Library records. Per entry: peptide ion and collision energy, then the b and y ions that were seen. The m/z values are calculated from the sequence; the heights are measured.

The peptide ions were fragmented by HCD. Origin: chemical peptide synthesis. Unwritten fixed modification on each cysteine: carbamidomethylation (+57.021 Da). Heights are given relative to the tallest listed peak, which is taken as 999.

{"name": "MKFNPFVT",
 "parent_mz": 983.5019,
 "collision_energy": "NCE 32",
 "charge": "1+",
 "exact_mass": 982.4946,
 "mass": [219.134,260.143,366.202,407.211,463.255,521.254,577.298,618.307,765.375,852.461,864.444],
 "relInt": [111,424,66,473,999,866,292,214,440,84,967],
 "ion": ["y2","b2","y3","b3","y4","b4","y5","b5","b6","y7","b7"]}

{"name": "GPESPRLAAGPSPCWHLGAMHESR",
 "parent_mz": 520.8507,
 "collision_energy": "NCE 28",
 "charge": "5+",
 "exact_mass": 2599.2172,
 "mass": [155.081,175.119,262.151,264.630,284.124,346.503,371.156,391.194,394.179,404.719,440.238,450.721,468.749,494.224,519.251,523.235,528.253,555.586,560.791,574.593,598.272,609.317,612.291,647.984,659.293,692.306,740.832,744.030,784.348,787.352,808.431,832.875,861.385,879.468,900.436,936.490],
 "relInt": [596,32,116,84,173,27,73,134,60,68,85,109,62,653,209,76,103,428,44,247,74,26,323,31,39,162,999,150,220,119,48,100,57,37,64,43],
 "ion": ["b2","y1","y2","y4++","b3","y9+++","b4","y3","y7++","b8++","b9++","y8++","b10++","y12+++","y9++","y13+++","y4","y14+++","b12++","y15+++","y16+++","b13++","y10++","b19+++","y5","y11++","y12++","y20+++","y13++","y7","b8","y14++","y15++","b9","y8","b10"]}

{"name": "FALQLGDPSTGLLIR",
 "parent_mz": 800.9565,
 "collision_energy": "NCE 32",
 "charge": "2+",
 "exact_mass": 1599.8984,
 "mass": [175.119,219.113,288.203,332.197,401.287,428.766,460.255,486.280,514.371,571.393,573.340,630.361,635.362,672.440,691.904,745.388,759.472,856.525,971.552,1028.573,1141.658,1269.716,1382.800,1453.837],
 "relInt": [52,228,24,118,33,36,110,3,7,34,34,6,5,31,3,17,23,999,77,429,266,63,12,2],
 "ion": ["y1","b2","y2","b3","y3","y8++","b4","y9++","y4","y5","b5","b6","y12++","y6","y13++","b7","y7","y8","y9","y10","y11","y12","y13","y14"]}

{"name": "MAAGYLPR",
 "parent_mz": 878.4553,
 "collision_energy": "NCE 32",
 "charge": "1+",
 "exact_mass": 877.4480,
 "mass": [175.119,272.172,331.143,385.256,494.207,548.319,605.341,607.291,676.378,704.344],
 "relInt": [76,668,111,119,465,71,108,999,81,123],
 "ion": ["y1","y2","b4","y3","b5","y4","y5","b6","y6","b7"]}